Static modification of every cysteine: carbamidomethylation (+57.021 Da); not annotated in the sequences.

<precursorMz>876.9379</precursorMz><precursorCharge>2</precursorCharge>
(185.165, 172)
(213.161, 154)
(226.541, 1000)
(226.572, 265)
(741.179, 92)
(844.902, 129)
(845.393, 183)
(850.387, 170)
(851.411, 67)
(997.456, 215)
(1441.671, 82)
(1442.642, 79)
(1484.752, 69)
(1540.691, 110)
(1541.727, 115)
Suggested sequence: IVVDESLFSSTSSPER
Certainty: 90%
Competing matches: none close
PTMs: none | Calculated monoisotopic mass: 1751.8578 Da | Mass error: +2.0 ppm | Explained intensity: 31% | Bond coverage: 4 of 15 | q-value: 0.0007 | Observed mass: 1751.861 Da | Stretches of unproven order: I1-V2, D4-L7, S9-R16
Ion assignments: 997.46 (y9), 185.17 (a2), 850.39 (y8), 213.16 (b2), 1540.69 (y14), 1441.67 (y13)

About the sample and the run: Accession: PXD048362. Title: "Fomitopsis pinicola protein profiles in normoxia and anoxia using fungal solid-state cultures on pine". The specimen is from Fomitopsis pinicola. Protease for the digest: trypsin. Instrument used: Orbitrap Exploris 480.